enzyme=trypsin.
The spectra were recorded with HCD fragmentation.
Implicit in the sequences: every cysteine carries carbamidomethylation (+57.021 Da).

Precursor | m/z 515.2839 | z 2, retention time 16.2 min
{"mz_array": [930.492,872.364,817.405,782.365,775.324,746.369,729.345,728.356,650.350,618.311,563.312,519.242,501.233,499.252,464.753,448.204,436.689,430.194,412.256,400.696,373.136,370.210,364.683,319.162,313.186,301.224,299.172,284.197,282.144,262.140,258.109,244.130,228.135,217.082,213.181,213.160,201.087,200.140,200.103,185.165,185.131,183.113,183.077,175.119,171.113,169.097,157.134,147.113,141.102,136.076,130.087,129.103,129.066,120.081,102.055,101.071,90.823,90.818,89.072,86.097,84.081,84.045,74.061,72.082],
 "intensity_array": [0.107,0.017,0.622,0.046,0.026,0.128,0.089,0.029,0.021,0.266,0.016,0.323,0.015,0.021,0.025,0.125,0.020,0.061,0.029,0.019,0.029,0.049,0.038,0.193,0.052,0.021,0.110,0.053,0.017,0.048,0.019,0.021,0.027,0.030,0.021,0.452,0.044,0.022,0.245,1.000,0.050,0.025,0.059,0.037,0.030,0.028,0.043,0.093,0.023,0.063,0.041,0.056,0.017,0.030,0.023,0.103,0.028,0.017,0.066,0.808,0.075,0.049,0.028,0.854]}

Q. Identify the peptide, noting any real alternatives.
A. VLAQVAEGDK
P(correct): 0.99
Close rivals: -

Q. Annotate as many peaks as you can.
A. 72.082 is immonium V; 84.045 is immonium E-H2O; 84.081 is immonium K-NH3; 86.097 is immonium L/I; 101.071 is immonium Q; 102.055 is immonium E; 129.103 is y1-H2O; 130.087 is y1-NH3; 147.113 is y1; 157.134 is int. LA-CO; 171.113 is int. VA; 183.077 is int. AE-H2O; 185.131 is int. LA; 185.165 is a2; 200.103 is int. AQ; 200.140 is int. QV-CO; 201.087 is int. AE; 213.160 is b2; 228.135 is int. QV; 244.130 is y2-H2O; 258.109 is int. AEG; 262.140 is y2; 284.197 is b3; 299.172 is int. AQV; 313.186 is int. LAQ; 319.162 is y3; 364.683 is y7-H2O^2; 370.210 is int. AQVA; 373.136 is int. AEGD; 400.696 is y8-NH3^2; 412.256 is b4; 430.194 is y4-H2O; 448.204 is y4; 501.233 is y5-H2O; 519.242 is y5; 618.311 is y6; 728.356 is y7-H2O; 729.345 is y7-NH3; 746.369 is y7; 817.405 is y8; 930.492 is y9

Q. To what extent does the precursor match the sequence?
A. The calculated value is m/z 515.2824, and the resulting error is +2.9 ppm.

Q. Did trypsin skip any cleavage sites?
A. No site was missed.

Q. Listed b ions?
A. b2, b3 and b4.